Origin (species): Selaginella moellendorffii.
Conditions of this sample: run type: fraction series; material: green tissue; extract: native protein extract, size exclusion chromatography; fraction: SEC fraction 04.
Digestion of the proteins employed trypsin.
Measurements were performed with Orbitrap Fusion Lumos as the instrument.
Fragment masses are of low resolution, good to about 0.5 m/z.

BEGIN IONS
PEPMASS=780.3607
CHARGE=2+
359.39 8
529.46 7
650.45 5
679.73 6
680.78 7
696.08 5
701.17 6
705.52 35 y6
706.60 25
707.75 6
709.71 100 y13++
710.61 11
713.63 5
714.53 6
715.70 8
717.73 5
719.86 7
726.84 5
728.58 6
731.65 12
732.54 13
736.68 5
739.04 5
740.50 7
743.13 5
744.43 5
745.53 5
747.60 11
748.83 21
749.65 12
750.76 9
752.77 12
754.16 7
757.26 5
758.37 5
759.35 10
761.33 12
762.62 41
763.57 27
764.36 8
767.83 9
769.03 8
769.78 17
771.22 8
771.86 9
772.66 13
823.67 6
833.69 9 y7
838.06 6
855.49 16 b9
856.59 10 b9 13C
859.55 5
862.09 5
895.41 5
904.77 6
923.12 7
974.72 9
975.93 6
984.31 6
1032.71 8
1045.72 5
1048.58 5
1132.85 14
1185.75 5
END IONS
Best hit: AAPDDADAQPSQFAR
Reliability: strong, 90%
Not ruled out: -
Elemental formula: C65H98N20O25 | Calculated mass: 1558.7012 Da | Error: +3.6 ppm | Backbone bonds with an ion: 3 of 14